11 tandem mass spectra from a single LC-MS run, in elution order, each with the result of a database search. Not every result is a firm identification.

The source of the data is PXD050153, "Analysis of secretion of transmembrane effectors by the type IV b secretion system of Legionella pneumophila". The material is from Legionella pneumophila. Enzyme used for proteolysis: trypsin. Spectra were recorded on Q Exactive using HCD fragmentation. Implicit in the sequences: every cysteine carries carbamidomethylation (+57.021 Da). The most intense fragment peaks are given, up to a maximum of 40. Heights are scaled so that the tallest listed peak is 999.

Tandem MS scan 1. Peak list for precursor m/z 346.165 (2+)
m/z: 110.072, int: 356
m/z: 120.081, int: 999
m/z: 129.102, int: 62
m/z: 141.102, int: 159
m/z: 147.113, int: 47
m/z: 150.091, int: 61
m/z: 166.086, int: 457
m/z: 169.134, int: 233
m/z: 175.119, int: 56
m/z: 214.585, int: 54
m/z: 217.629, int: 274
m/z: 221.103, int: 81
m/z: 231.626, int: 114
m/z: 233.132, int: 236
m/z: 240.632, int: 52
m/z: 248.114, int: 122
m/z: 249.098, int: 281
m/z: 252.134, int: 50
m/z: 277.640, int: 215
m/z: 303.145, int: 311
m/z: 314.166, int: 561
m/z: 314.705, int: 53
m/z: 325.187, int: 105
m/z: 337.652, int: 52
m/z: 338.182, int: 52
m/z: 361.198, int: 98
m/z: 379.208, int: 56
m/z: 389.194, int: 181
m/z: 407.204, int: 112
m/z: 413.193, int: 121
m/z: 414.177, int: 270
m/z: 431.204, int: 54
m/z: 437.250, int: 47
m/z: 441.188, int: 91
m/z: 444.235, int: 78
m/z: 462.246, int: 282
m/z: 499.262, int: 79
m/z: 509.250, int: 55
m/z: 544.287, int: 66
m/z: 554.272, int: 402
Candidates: unidentified
Observed mass: 690.315 Da

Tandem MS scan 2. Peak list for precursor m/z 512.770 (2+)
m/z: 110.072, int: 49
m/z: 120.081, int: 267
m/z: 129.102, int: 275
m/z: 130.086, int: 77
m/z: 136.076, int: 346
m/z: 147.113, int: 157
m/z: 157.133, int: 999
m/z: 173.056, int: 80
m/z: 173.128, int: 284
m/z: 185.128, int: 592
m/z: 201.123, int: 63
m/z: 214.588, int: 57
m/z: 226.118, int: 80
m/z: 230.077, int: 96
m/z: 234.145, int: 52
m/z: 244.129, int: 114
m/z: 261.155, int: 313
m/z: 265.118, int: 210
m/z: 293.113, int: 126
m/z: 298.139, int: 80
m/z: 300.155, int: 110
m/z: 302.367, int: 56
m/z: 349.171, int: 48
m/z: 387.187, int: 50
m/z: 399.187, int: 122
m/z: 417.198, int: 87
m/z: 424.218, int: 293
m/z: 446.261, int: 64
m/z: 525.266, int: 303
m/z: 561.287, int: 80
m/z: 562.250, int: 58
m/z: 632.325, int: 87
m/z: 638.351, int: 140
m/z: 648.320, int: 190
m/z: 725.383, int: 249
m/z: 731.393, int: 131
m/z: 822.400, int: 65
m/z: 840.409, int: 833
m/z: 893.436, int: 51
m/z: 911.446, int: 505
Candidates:
#1 LATDDFKSK	moderate, 75%
Observed mass: 1023.525 Da
Labelled peaks:
ion	m/z
y1 +K	147.113
y2 +S	234.145
y7	840.409
y8 +A	911.446
b2 +LA	185.128
y1-H2O	129.102
y1-NH3	130.086
y7-H2O	822.400
y8-H2O	893.436
a2	157.133
immonium F	120.081

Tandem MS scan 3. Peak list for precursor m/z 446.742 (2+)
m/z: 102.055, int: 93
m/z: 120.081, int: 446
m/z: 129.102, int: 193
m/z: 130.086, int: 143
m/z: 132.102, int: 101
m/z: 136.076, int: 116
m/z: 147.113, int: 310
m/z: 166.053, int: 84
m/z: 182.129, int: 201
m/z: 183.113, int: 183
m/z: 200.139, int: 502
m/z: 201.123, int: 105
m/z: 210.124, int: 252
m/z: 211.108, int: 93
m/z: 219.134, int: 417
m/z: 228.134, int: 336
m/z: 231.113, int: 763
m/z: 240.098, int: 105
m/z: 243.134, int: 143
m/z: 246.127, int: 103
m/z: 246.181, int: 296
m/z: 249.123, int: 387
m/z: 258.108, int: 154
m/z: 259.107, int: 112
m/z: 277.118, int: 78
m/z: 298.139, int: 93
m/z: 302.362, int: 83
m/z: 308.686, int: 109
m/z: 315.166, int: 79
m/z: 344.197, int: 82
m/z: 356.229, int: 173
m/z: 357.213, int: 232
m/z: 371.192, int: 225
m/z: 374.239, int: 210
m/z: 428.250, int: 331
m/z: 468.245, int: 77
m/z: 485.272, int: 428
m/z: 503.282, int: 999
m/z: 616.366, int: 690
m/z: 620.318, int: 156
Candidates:
#1 EFIEQVK	high, 90%
Modified residues: none
Formula: C41H65N9O13
Matched intensity: 66%
Cleavages seen: 5 of 6
Observed mass: 891.469 Da
Labelled peaks:
ion	m/z
y1 +K	147.113
y2 +V	246.181
y3 +Q	374.239
y4 +E	503.282
y5 +I	616.366
y5(2+)	308.686
b2 +EF	277.118
y1-H2O	129.102
y1-NH3	130.086
y3-H2O	356.229
y3-NH3	357.213
y4-H2O	485.272
b2-H2O	259.107
a1	102.055
a2	249.123
internal-QV-CO	200.139
internal-QV	228.134
internal-EQ-H2O	240.098
internal-IE	243.134
internal-EQ	258.108
internal-IEQ	371.192
immonium F	120.081

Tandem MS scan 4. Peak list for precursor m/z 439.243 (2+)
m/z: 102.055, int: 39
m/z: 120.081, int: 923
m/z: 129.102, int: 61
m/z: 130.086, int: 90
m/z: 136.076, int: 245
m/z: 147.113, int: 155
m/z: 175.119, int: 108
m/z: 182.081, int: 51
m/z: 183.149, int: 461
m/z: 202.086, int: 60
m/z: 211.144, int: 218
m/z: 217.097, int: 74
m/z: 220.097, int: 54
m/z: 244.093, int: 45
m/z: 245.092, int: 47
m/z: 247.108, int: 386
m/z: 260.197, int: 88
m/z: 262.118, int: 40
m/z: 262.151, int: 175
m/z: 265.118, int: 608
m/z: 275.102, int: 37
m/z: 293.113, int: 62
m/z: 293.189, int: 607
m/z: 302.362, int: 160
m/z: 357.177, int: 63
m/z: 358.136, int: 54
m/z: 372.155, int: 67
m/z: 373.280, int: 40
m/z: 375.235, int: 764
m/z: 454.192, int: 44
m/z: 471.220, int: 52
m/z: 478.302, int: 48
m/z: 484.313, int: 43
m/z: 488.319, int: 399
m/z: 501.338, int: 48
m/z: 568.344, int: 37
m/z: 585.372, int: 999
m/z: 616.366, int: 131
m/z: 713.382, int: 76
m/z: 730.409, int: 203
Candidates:
#1 FNDQLLK	very high, 98%
Modified residues: none
Formula: C40H64N10O12
Matched intensity: 27%
Cleavages seen: 6 of 6
Observed mass: 876.471 Da
Labelled peaks:
ion	m/z
y1 +K	147.113
y2 +L	260.197
y3 +L	373.280
y4 +Q	501.338
y5 +D	616.366
y6 +N	730.409
b2 +FN	262.118
y1-H2O	129.102
y1-NH3	130.086
y4-NH3	484.313
y6-NH3	713.382
b2-NH3	245.092
internal-DQL	357.177
internal-NDQ	358.136
internal-NDQL	471.220
immonium F	120.081

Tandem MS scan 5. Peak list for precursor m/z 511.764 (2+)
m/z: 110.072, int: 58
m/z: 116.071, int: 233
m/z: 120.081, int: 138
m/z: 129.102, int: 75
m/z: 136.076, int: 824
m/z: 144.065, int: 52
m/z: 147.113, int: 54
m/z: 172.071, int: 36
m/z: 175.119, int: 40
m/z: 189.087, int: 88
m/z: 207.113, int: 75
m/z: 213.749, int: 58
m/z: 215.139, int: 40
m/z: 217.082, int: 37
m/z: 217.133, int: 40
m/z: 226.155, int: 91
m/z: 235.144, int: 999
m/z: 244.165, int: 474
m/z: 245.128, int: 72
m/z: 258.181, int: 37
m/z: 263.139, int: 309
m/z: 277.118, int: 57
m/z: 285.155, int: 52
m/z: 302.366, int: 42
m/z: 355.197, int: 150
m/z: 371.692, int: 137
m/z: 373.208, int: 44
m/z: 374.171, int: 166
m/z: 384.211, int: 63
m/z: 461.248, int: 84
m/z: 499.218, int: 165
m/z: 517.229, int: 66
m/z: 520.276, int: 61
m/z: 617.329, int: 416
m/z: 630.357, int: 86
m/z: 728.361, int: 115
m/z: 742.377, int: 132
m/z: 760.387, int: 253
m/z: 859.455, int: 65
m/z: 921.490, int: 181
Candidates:
#1 YIEPFEPK	very high, 98%
Modified residues: none
Formula: C50H71N9O14
Matched intensity: 43%
Cleavages seen: 6 of 7
Protein: Succinate dehydrogenase flavoprotein subunit (sdhA, A0AAN5Q0K0)
Position in protein: 578-585
Observed mass: 1021.513 Da
Labelled peaks:
ion	m/z
y1 +K	147.113
y2 +P	244.165
y3 +E	373.208
y4 +F	520.276
y5 +P	617.329
y7 +IE	859.455
y1-H2O	129.102
y2-H2O	226.155
y3-H2O	355.197
y6-H2O	728.361
internal-EPF	374.171
immonium F	120.081
immonium Y	136.076

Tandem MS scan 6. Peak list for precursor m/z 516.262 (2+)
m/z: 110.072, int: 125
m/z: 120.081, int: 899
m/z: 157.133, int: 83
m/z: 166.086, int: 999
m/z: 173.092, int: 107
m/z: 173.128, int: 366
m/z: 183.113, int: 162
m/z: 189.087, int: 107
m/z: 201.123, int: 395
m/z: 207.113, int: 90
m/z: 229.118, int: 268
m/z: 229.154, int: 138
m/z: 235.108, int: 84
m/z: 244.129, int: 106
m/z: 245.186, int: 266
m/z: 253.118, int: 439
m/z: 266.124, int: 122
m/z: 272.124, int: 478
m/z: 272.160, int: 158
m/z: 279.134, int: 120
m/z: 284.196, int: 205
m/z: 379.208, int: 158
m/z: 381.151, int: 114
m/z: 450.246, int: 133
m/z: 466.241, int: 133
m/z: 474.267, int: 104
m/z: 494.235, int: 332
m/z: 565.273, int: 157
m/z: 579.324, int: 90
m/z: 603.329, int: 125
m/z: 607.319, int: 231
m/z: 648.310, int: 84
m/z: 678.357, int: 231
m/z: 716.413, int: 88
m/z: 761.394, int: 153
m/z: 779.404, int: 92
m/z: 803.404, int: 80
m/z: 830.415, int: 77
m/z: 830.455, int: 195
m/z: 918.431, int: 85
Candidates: no confident match
Observed mass: 1030.509 Da

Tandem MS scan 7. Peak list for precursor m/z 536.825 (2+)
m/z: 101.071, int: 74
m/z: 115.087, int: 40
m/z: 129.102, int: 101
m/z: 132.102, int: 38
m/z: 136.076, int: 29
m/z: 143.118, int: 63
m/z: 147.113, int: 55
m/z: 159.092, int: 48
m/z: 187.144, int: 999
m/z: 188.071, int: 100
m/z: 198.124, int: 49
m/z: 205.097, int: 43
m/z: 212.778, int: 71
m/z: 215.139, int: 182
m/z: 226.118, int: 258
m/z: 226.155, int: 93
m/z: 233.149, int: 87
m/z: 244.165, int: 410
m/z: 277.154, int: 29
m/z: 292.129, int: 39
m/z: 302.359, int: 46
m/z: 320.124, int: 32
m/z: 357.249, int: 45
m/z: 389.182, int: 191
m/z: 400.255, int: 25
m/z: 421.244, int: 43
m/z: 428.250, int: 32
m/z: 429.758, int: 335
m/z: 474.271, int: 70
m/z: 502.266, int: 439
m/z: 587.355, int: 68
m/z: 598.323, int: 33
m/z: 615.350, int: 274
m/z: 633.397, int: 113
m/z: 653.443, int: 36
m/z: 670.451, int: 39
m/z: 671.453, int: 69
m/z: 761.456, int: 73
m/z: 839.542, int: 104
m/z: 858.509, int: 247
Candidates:
#1 TLPQYLIPK	high, 95%
Modified residues: none
Formula: C52H85N11O13
Matched intensity: 80%
Cleavages seen: 6 of 8
Protein: Phosphatidylserine decarboxylase proenzyme (psd, Q5ZRA9)
Position in protein: 8-16
Observed mass: 1071.635 Da
Labelled peaks:
ion	m/z
y1 +K	147.113
y2 +P	244.165
y3 +I	357.249
y5 +YL	633.397
y6 +Q	761.456
y7 +P	858.509
y7(2+)	429.758
b2 +TL	215.139
y1-H2O	129.102
y2-H2O	226.155
y7-NH3(2+)	421.244
a2	187.144
internal-PQ-CO	198.124
internal-PQ	226.118
internal-YL	277.154
internal-QY	292.129
internal-PQY	389.182
internal-LPQY	502.266
internal-PQYLI	615.350
immonium Q	101.071
immonium Y	136.076

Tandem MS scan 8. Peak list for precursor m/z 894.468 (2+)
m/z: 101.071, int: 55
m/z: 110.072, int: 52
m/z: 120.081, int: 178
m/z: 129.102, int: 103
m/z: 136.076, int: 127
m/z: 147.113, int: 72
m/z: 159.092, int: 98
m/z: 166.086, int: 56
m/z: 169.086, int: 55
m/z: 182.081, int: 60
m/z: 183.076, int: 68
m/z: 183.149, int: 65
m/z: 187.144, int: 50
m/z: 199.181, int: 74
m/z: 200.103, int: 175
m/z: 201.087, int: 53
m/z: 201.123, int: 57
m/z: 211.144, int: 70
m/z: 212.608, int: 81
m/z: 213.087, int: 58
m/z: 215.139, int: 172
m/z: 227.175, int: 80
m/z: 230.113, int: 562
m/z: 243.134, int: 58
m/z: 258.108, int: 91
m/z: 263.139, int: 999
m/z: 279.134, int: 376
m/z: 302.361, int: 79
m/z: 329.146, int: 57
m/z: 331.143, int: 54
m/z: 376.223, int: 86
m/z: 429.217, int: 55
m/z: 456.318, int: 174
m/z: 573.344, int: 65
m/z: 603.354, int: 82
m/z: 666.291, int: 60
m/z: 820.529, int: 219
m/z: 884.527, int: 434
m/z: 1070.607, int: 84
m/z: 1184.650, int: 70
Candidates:
#1 AQEQFNWPAIM(+15.99)PIVK	high, 90%
Modified residues: oxidation on M11
Formula: C83H126N20O22S
Matched intensity: 35%
Cleavages seen: 8 of 14
Protein: Type 4 apparatus protein DotM (dotM, Q5ZYC7)
Position in protein: 132-146
Observed mass: 1786.921 Da
Labelled peaks:
ion	m/z
y1 +K	147.113
y4 +PIV	456.318
y5 +M(+15.99)	603.354
y8 +PAI	884.527
y9 +W	1070.607
y10 +N	1184.650
b2 +AQ	200.103
b3 +E	329.146
y1-H2O	129.102
y8-CH4SO	820.529
b2-NH3	183.076
internal-PAIM(+15.99)	429.217
immonium Q	101.071
immonium F	120.081
immonium W	159.092

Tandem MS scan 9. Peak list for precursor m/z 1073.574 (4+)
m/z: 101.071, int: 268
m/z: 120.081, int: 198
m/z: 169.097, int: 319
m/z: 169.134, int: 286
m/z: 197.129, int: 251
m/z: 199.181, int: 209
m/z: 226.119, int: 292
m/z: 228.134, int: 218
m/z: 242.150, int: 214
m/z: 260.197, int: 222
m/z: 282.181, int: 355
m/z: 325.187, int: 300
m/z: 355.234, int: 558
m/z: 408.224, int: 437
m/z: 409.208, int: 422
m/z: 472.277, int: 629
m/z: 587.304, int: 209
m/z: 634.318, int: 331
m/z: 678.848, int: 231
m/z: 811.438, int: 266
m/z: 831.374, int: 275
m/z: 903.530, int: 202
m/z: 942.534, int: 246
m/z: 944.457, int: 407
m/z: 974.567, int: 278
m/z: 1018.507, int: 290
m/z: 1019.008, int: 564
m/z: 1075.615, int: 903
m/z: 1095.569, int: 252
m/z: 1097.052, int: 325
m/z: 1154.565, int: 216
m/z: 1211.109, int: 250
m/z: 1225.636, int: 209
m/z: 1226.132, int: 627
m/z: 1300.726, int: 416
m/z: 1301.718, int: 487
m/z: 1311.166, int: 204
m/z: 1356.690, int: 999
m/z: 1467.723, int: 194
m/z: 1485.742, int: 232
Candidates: none found
Observed mass: 4290.267 Da

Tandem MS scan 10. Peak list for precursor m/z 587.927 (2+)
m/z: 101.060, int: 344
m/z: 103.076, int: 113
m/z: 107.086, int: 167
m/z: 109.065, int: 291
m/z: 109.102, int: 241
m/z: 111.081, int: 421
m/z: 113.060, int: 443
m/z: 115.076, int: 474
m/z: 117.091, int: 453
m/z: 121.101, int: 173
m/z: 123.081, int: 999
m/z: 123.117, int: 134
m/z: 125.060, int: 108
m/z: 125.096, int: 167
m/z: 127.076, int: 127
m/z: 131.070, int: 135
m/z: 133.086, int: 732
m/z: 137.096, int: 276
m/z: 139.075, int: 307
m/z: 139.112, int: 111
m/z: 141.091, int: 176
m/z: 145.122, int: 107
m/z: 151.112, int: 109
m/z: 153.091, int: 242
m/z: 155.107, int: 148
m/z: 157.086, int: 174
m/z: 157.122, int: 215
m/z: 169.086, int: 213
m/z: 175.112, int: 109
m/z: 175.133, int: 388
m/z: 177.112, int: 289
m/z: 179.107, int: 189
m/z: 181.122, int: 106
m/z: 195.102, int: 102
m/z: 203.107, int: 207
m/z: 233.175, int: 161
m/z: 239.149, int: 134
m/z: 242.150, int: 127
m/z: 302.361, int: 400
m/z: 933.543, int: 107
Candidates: none found
Observed mass: 1173.839 Da

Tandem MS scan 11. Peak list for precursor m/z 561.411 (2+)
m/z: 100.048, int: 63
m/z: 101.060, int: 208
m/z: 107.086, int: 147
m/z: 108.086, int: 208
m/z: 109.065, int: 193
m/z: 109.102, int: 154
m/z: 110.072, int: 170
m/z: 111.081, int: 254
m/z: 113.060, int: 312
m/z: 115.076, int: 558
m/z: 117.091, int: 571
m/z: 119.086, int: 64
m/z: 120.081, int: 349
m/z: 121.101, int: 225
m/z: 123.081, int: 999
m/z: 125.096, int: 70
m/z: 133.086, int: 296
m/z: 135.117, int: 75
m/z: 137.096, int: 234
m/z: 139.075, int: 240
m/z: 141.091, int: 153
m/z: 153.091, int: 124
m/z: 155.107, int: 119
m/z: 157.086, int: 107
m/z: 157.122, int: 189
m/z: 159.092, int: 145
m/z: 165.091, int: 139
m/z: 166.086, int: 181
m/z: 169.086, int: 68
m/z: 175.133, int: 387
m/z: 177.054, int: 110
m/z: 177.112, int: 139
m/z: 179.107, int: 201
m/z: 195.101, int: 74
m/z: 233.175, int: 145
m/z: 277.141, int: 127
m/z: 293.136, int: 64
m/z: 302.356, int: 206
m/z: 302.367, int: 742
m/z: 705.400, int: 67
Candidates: none found
Observed mass: 1120.807 Da